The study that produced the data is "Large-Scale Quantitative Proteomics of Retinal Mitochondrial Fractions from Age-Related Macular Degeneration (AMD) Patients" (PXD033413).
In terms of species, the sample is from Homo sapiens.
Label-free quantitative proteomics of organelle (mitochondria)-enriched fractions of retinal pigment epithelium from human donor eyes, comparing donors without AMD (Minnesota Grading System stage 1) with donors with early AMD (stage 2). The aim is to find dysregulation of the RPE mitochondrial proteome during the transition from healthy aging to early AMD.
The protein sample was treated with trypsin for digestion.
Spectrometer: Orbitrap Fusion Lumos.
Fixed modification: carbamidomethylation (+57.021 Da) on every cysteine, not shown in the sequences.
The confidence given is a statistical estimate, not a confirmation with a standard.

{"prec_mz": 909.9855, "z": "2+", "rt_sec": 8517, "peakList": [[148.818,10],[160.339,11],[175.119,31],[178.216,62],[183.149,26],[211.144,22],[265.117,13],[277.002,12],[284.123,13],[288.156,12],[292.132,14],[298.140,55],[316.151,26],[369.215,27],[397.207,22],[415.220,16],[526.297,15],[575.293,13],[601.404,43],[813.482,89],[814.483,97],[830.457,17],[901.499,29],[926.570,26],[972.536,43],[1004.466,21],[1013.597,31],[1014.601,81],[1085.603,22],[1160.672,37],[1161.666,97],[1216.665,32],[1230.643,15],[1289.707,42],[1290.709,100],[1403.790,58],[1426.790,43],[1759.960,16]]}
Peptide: AGYTPIMLAALAAVEAEK
P(correct): 90%
Could also be: n/a
Modifications: none; Monoisotopic mass: 1817.9597 Da; Precursor error: -1.8 ppm; Share of listed intensity explained: 16%; Backbone bonds with an ion: 8 of 17
Annotation: b(3) (292.132); y(5) (575.293); y(8) (830.457); y(9) (901.499); y(10) (972.536); y(11) (1085.603); y(12) (1216.665); y(14) (1426.790)
Likely co-fragmented peptide: LDSVIEFSIPDSLLIR [z=2] - y(1) (175.119); b(3) (316.151); b(4) (415.220); y(5) (601.404); y(7) (813.482); y(8) (926.570); y(9) (1013.597); y(10) (1160.672); y(11) (1289.707)